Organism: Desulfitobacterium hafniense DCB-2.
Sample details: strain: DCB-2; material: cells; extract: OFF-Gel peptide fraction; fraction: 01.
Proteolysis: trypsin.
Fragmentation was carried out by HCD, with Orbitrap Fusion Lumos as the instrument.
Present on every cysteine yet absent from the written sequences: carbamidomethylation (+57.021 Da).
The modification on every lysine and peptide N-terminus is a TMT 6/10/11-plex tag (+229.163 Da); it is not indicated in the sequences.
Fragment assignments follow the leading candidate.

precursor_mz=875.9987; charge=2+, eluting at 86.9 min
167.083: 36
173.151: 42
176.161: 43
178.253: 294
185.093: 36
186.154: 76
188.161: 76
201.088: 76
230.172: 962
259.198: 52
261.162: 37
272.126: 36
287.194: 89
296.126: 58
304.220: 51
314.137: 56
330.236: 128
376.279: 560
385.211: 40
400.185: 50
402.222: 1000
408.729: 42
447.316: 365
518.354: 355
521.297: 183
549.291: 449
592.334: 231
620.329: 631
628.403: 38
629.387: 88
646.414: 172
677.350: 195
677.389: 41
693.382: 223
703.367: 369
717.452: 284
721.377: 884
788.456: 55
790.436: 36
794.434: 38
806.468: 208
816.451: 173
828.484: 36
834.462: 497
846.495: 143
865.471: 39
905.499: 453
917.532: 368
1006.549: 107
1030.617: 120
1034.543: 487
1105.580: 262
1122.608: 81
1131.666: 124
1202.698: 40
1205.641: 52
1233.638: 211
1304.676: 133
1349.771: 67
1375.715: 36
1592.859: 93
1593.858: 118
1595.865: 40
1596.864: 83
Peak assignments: AE internal at 201.088, intact tag at 230.172, a1 at 259.198, AEA internal at 272.126, b1 at 287.194, y1 at 376.279, IAEA internal at 385.211, AEAQ internal at 400.185, b2 at 402.222, y2 at 447.316, y3 at 518.354, a3 at 521.297, b3 at 549.291, a4 at 592.334, b4 at 620.329, y4-18 at 628.403, y4-17 at 629.387, y4 at 646.414, a5 at 693.382, b5-18 at 703.367, y5 at 717.452, b5 at 721.377, a6 at 806.468, b6-18 at 816.451, y6-18 at 828.484, b6 at 834.462, y6 at 846.495, b7 at 905.499, y7 at 917.532, a8 at 1006.549, y8 at 1030.617, b8 at 1034.543, b9 at 1105.580, y9 at 1131.666, y10 at 1202.698, a10 at 1205.641, b10 at 1233.638, b11 at 1304.676, y11 at 1349.771, b12 at 1375.715
Best hit: GDFATIAEAQAAK, probability 99%
Mods: only the fixed ones; Theoretical neutral mass: 1749.9667 Da; Mass error: +9.2 ppm; Share of listed intensity explained: 86%; Bond coverage: 12 of 12; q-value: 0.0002; Measured neutral mass: 1749.983 Da; Order not fixed by the main ion series: none